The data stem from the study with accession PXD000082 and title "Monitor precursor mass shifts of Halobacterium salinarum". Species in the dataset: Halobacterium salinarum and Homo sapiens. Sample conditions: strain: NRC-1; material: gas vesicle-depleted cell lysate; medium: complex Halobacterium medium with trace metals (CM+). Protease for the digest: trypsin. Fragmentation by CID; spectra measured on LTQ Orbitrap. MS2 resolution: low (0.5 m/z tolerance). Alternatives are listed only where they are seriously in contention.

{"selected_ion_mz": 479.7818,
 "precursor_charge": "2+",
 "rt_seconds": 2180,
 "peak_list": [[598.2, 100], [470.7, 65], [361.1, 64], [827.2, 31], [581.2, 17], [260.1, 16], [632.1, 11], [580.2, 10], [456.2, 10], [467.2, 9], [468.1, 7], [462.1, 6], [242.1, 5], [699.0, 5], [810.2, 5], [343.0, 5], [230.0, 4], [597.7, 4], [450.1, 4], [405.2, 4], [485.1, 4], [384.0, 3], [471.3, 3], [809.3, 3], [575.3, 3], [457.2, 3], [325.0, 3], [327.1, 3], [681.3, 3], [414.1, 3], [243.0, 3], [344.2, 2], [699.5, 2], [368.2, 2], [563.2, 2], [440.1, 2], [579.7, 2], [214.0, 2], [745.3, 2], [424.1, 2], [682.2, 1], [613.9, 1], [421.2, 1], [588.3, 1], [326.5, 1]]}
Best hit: VNIGTITQL
Certainty: 99%
Modified residues: none
Calculated mass: 957.5495 Da
Error: -0.5 ppm
Explained intensity: 83%
Cleavages seen: 6 of 8
Source protein: Glycolaldehyde reductase (VNG_6270G, Q9HHR2)
Cleavage: one end was not made by the enzyme
Stretches of unproven order: V1-I3
Peak identities:
| m/z | ion |
|---|---|
| 260.1 | y2+ |
| 327.1 | b3+ |
| 343.0 | y3-H2O+ |
| 361.1 | y3+ |
| 384.0 | b4+ |
| 456.2 | y4-H2O+ |
| 457.2 | y4-H2O+ iso1 |
| 467.2 | b5-H2O+ |
| 470.7 | precursor-H2O++ |
| 485.1 | b5+ |
| 575.3 | y5+ |
| 580.2 | b6-H2O+ |
| 581.2 | b6-NH3+ |
| 598.2 | b6+ |
| 632.1 | y6+ |
| 681.3 | b7-H2O+ |
| 809.3 | b8-H2O+ |
| 810.2 | b8-NH3+ |
| 827.2 | b8+ |